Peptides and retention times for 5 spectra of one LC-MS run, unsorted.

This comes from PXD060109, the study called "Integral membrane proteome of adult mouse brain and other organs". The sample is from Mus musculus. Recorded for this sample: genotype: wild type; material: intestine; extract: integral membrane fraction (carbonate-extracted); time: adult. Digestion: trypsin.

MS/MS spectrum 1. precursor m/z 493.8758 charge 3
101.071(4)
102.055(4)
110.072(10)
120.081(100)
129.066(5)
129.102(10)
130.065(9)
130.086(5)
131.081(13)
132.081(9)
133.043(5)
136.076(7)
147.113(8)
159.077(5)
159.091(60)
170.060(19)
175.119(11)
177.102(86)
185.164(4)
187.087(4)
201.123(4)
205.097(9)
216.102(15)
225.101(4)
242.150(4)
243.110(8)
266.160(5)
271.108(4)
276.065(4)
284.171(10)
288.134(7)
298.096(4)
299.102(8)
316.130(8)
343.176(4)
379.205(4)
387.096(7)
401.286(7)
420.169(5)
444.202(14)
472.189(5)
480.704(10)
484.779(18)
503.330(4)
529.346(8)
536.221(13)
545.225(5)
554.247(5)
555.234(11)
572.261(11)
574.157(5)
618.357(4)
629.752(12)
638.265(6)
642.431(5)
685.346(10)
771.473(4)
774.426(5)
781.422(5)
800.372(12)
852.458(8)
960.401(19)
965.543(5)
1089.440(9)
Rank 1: GFWEC[Carbamidomethyl]DIQC[Carbamidomethyl]HK (0.99)
Fragment assignments:
101.071(4) = Q immonium
102.055(4) = E immonium
110.072(10) = H immonium
120.081(100) = F immonium
129.066(5) = n/a
129.102(10) = y1-H2O
130.065(9) = n/a
130.086(5) = y1-NH3
131.081(13) = n/a
132.081(9) = n/a
133.043(5) = C(cam) immonium
136.076(7) = n/a
147.113(8) = y1
159.077(5) = n/a
159.091(60) = W immonium
170.060(19) = n/a
175.119(11) = n/a
177.102(86) = a2
185.164(4) = n/a
187.087(4) = b2-H2O
201.123(4) = n/a
205.097(9) = b2
216.102(15) = n/a
225.101(4) = n/a
242.150(4) = int. IQ
243.110(8) = n/a
266.160(5) = y2-H2O
271.108(4) = n/a
276.065(4) = int. C[Carbamidomethyl]D
284.171(10) = y2
288.134(7) = int. WE-CO
298.096(4) = int. C[Carbamidomethyl]H
299.102(8) = n/a
316.130(8) = int. WE
343.176(4) = y5++
379.205(4) = n/a
387.096(7) = n/a
401.286(7) = n/a
420.169(5) = n/a
444.202(14) = y3
472.189(5) = y7-NH3++
480.704(10) = y7++
484.779(18) = n/a
503.330(4) = n/a
529.346(8) = n/a
536.221(13) = y8-H2O++
545.225(5) = y8++
554.247(5) = y4-H2O
555.234(11) = y4-NH3
572.261(11) = y4
574.157(5) = n/a
618.357(4) = n/a
629.752(12) = y9-NH3++
638.265(6) = y9++
642.431(5) = n/a
685.346(10) = y5
771.473(4) = n/a
774.426(5) = n/a
781.422(5) = n/a
800.372(12) = y6
852.458(8) = n/a
960.401(19) = y7
965.543(5) = n/a
1089.440(9) = y8
Likely also present: QSELQLLR, charge 2, m/z 493.78; its peaks: 175.119 y1, 401.286 y3, 529.346 y4, 642.431 y5, 771.473 y6
RT: 76.8 min

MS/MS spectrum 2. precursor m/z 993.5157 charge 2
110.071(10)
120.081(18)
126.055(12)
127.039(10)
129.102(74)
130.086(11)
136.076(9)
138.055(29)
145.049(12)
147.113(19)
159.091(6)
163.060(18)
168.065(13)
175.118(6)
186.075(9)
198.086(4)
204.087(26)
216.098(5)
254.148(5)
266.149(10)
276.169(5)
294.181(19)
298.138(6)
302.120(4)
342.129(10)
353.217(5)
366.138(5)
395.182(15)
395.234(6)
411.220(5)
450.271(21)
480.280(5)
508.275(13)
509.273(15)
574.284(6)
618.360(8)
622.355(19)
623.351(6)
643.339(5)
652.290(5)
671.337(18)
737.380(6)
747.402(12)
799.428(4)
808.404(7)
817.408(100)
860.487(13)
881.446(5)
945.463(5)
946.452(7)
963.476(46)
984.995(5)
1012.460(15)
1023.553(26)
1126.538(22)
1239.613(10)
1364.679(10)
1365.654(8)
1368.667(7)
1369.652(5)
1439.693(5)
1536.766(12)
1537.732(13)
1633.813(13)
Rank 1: [Gln->pyro-Glu]-QLKPPAELYPEDINTFK (0.99)
Fragment assignments:
110.071(10) = n/a
120.081(18) = F immonium
126.055(12) = n/a
127.039(10) = n/a
129.102(74) = y1-H2O
130.086(11) = y1-NH3
136.076(9) = Y immonium
138.055(29) = n/a
145.049(12) = n/a
147.113(19) = y1
159.091(6) = n/a
163.060(18) = n/a
168.065(13) = n/a
175.118(6) = n/a
186.075(9) = n/a
198.086(4) = int. NT-H2O
204.087(26) = n/a
216.098(5) = int. NT
254.148(5) = n/a
266.149(10) = int. PPA
276.169(5) = y2-H2O
294.181(19) = y2
298.138(6) = int. PAE
302.120(4) = n/a
342.129(10) = int. PED
353.217(5) = b3
366.138(5) = n/a
395.182(15) = n/a
395.234(6) = y3
411.220(5) = int. PAEL
450.271(21) = b4
480.280(5) = n/a
508.275(13) = int. PPAEL
509.273(15) = y4
574.284(6) = int. PAELY
618.360(8) = b6
622.355(19) = y5
623.351(6) = n/a
643.339(5) = n/a
652.290(5) = n/a
671.337(18) = int. PPAELY
737.380(6) = y6
747.402(12) = b7
799.428(4) = n/a
808.404(7) = y14-H2O++
817.408(100) = y14++
860.487(13) = b8
881.446(5) = y15++
945.463(5) = y8-H2O
946.452(7) = y8-NH3
963.476(46) = y8
984.995(5) = p-NH3++
1012.460(15) = n/a
1023.553(26) = b9
1126.538(22) = y9
1239.613(10) = y10
1364.679(10) = b12
1365.654(8) = n/a
1368.667(7) = y11
1369.652(5) = n/a
1439.693(5) = y12
1536.766(12) = y13
1537.732(13) = n/a
1633.813(13) = y14
RT: 116.1 min

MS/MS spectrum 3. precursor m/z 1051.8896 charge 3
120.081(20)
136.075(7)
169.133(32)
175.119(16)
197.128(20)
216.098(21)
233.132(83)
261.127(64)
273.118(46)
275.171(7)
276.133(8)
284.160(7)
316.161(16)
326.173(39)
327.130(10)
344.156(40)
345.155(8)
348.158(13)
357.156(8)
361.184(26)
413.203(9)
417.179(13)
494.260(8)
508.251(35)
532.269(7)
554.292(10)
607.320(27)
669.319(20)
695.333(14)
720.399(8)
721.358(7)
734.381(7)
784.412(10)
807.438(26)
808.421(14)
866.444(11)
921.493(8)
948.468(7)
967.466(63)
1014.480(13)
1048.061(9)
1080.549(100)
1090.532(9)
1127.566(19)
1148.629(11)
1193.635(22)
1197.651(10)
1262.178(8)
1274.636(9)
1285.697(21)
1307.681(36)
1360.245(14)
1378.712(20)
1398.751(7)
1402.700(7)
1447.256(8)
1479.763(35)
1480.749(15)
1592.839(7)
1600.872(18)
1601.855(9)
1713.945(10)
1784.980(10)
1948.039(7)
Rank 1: M[Oxidation]LSSPVESVLFYAITTLHNLLLYQEGAK (0.99)
Fragment assignments:
120.081(20) = F immonium
136.075(7) = Y immonium
169.133(32) = n/a
175.119(16) = n/a
197.128(20) = b2-CH4SO
216.098(21) = n/a
233.132(83) = a2
261.127(64) = b2
273.118(46) = n/a
275.171(7) = y3
276.133(8) = n/a
284.160(7) = b3-CH4SO
316.161(16) = n/a
326.173(39) = int. PVE
327.130(10) = n/a
344.156(40) = n/a
345.155(8) = n/a
348.158(13) = b3
357.156(8) = n/a
361.184(26) = n/a
413.203(9) = int. SPVE
417.179(13) = b4-H2O
494.260(8) = n/a
508.251(35) = n/a
532.269(7) = y5
554.292(10) = n/a
607.320(27) = n/a
669.319(20) = n/a
695.333(14) = y6
720.399(8) = n/a
721.358(7) = n/a
734.381(7) = n/a
784.412(10) = n/a
807.438(26) = n/a
808.421(14) = y7
866.444(11) = n/a
921.493(8) = y8
948.468(7) = n/a
967.466(63) = n/a
1014.480(13) = n/a
1048.061(9) = y18++
1080.549(100) = n/a
1090.532(9) = n/a
1127.566(19) = n/a
1148.629(11) = y10
1193.635(22) = n/a
1197.651(10) = y21++
1262.178(8) = y22++
1274.636(9) = n/a
1285.697(21) = y11
1307.681(36) = n/a
1360.245(14) = y24++
1378.712(20) = n/a
1398.751(7) = y12
1402.700(7) = n/a
1447.256(8) = y26++
1479.763(35) = n/a
1480.749(15) = n/a
1592.839(7) = n/a
1600.872(18) = y14
1601.855(9) = n/a
1713.945(10) = y15
1784.980(10) = y16
1948.039(7) = y17
Likely also present: SQGAPLDPTFLFQC[Carbamidomethyl]ITANIIC[Carbamidomethyl]SIVFGER, charge 3, m/z 1052.19; its peaks: 175.119 y1, 216.098 b2, 273.118 b3, 344.156 b4, 361.184 y3, 508.251 y4, 554.292 b6, 607.320 y5, 669.319 b7, 720.399 y6, 807.438 y7, 967.466 y8, 1014.480 b10, 1080.549 y9, 1127.566 b11, 1193.635 y10, 1274.636 b12, 1307.681 y11, 1378.712 y12, 1402.700 b13, 1479.763 y13, 1592.839 y14
RT: 153.5 min

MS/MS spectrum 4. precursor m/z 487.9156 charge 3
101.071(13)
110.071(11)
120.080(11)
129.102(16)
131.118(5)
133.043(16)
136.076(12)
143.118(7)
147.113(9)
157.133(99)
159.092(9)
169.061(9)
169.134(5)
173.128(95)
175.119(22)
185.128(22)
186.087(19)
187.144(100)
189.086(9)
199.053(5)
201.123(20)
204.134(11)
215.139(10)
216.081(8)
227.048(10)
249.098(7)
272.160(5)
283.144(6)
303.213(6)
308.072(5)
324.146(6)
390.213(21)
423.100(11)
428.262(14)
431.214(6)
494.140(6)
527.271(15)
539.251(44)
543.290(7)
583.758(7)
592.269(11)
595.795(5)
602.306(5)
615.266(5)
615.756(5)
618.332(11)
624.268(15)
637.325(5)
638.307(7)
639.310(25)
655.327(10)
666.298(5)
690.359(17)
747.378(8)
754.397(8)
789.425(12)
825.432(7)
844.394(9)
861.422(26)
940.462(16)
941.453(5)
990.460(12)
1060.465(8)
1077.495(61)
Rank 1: AISISENEEWKR (0.99)
Fragment assignments:
101.071(13) = n/a
110.071(11) = n/a
120.080(11) = n/a
129.102(16) = n/a
131.118(5) = n/a
133.043(16) = n/a
136.076(12) = n/a
143.118(7) = n/a
147.113(9) = n/a
157.133(99) = a2
159.092(9) = W immonium
169.061(9) = n/a
169.134(5) = n/a
173.128(95) = n/a
175.119(22) = y1
185.128(22) = b2
186.087(19) = n/a
187.144(100) = n/a
189.086(9) = n/a
199.053(5) = n/a
201.123(20) = n/a
204.134(11) = n/a
215.139(10) = n/a
216.081(8) = n/a
227.048(10) = n/a
249.098(7) = n/a
272.160(5) = b3
283.144(6) = n/a
303.213(6) = y2
308.072(5) = n/a
324.146(6) = n/a
390.213(21) = n/a
423.100(11) = n/a
428.262(14) = n/a
431.214(6) = y6++
494.140(6) = n/a
527.271(15) = n/a
539.251(44) = y8++
543.290(7) = n/a
583.758(7) = n/a
592.269(11) = n/a
595.795(5) = y9++
602.306(5) = n/a
615.266(5) = n/a
615.756(5) = n/a
618.332(11) = y4
624.268(15) = n/a
637.325(5) = n/a
638.307(7) = n/a
639.310(25) = y10++
655.327(10) = n/a
666.298(5) = n/a
690.359(17) = n/a
747.378(8) = y5
754.397(8) = n/a
789.425(12) = n/a
825.432(7) = n/a
844.394(9) = n/a
861.422(26) = y6
940.462(16) = n/a
941.453(5) = n/a
990.460(12) = y7
1060.465(8) = y8-NH3
1077.495(61) = y8
Likely also present: TLC[Carbamidomethyl]M[Oxidation]DAVQHWGK, charge 3, m/z 487.89; its peaks: 147.113 y1, 204.134 y2, 215.139 b2, 390.213 y3, 527.271 y4, 655.327 y5, 754.397 y6, 825.432 y7, 940.462 y8
RT: 66.6 min

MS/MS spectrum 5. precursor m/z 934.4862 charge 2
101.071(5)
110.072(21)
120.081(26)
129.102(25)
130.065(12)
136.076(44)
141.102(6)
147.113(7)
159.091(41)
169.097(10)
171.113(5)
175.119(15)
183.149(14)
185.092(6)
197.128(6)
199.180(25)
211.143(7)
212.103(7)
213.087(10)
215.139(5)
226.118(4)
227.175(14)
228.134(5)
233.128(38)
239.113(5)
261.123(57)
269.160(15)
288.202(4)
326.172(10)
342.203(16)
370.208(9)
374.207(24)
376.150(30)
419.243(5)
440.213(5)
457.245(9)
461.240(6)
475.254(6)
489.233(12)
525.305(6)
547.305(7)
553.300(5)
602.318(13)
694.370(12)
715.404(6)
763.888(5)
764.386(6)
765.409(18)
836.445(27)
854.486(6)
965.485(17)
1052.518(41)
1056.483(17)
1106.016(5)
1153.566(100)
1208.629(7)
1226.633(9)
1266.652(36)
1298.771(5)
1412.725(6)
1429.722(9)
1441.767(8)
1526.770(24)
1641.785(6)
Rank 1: ILDPYITSEAAFQMLR (0.99)
Fragment assignments:
101.071(5) = Q immonium
110.072(21) = n/a
120.081(26) = F immonium
129.102(25) = n/a
130.065(12) = n/a
136.076(44) = Y immonium
141.102(6) = n/a
147.113(7) = n/a
159.091(41) = n/a
169.097(10) = n/a
171.113(5) = n/a
175.119(15) = y1
183.149(14) = n/a
185.092(6) = int. DP-CO
197.128(6) = int. IT-H2O
199.180(25) = a2
211.143(7) = n/a
212.103(7) = n/a
213.087(10) = int. DP
215.139(5) = int. IT
226.118(4) = n/a
227.175(14) = b2
228.134(5) = n/a
233.128(38) = int. PY-CO
239.113(5) = n/a
261.123(57) = int. PY
269.160(15) = n/a
288.202(4) = y2
326.172(10) = int. LDP
342.203(16) = b3
370.208(9) = n/a
374.207(24) = int. PYI
376.150(30) = int. DPY
419.243(5) = y3
440.213(5) = n/a
457.245(9) = n/a
461.240(6) = n/a
475.254(6) = int. PYIT
489.233(12) = int. LDPY
525.305(6) = n/a
547.305(7) = y4
553.300(5) = n/a
602.318(13) = b5
694.370(12) = y5
715.404(6) = b6
763.888(5) = y13++
764.386(6) = y13++ isotope
765.409(18) = y6
836.445(27) = y7
854.486(6) = n/a
965.485(17) = y8
1052.518(41) = y9
1056.483(17) = n/a
1106.016(5) = n/a
1153.566(100) = y10
1208.629(7) = n/a
1226.633(9) = n/a
1266.652(36) = y11
1298.771(5) = n/a
1412.725(6) = n/a
1429.722(9) = y12
1441.767(8) = n/a
1526.770(24) = y13
1641.785(6) = y14
RT: 135.0 min